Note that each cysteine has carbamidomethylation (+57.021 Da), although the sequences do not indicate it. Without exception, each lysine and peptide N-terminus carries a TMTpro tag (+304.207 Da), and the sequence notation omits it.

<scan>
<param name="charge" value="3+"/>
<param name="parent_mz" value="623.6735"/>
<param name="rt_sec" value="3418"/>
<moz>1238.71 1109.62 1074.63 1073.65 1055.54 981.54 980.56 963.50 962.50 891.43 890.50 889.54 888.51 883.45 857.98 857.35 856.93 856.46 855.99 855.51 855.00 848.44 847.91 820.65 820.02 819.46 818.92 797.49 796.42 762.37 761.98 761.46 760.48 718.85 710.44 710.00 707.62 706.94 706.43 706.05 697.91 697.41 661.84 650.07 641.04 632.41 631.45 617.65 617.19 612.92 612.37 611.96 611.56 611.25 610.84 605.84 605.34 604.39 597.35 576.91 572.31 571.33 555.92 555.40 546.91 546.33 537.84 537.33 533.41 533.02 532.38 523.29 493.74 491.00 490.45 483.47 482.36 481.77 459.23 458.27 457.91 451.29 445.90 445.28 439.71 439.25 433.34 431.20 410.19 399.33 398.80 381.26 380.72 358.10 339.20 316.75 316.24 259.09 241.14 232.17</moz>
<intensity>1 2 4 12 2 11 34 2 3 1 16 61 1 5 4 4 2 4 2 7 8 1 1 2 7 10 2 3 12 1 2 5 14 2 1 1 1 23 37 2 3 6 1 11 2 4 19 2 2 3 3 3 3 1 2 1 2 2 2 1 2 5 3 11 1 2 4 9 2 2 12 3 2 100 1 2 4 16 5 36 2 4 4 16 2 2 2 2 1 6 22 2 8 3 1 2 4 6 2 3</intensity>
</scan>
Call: QVVEEPSPQLPADR - 99%
Mods: only the fixed ones; Formula: C75[13C]7H134N20[15N]2O27; Theoretical neutral mass: 1867.9964 Da; Error: +1.2 ppm; Matched intensity: 72%; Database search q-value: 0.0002; Stretches of unproven order: P8-Q9, P11-R14
Fragment matches:
458.27,y4+
571.33,y5+ +L
796.42,y7+ +PQ
398.80,y7++
883.45,y8+ +S
980.56,y9+ +P
491.00,y9++
555.40,y10++ +E
433.34,b1+ +Q
532.38,b2+ +V
631.45,b3+ +V
760.48,b4+ +E
380.72,b4++
889.54,b5+ +E
445.28,b5++
1073.65,b7+ +PS
537.33,b7++
650.07,b9++ +PQ
706.43,b10++ +L
962.50,y9-H2O+
481.77,y9-H2O++
697.41,b10-H2O++
459.23,y4+ 13C
572.31,y5+ 13C
632.41,b3+ 13C
761.46,b4+ 13C
797.49,y7+ 13C
890.50,b5+ 13C
963.50,y9-H2O+ 13C
981.54,y9+ 13C
1074.63,b7+ 13C

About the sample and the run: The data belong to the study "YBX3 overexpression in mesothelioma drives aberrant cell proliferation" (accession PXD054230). Origin (species): Homo sapiens. The study examines changes in RNA-binding proteins in malignant pleural mesothelioma using orthogonal organic phase separation (OOPS). Interfaces (RNA-bound proteins) and inputs (total proteome) of three patient-derived mesothelioma cell lines and healthy primary control cells grown under standard conditions were TMT-multiplexed and analysed, with each deposited result covering all cell lines. Experimental condition: material: cultured cells; mixed conditions: mesothelioma patient-derived cell lines 7T, 8T, 13T and healthy primary control cells. The protease here was trypsin. MS/MS on Orbitrap Fusion Lumos, fragmentation by CID. MS2 resolution: low (0.5 m/z tolerance).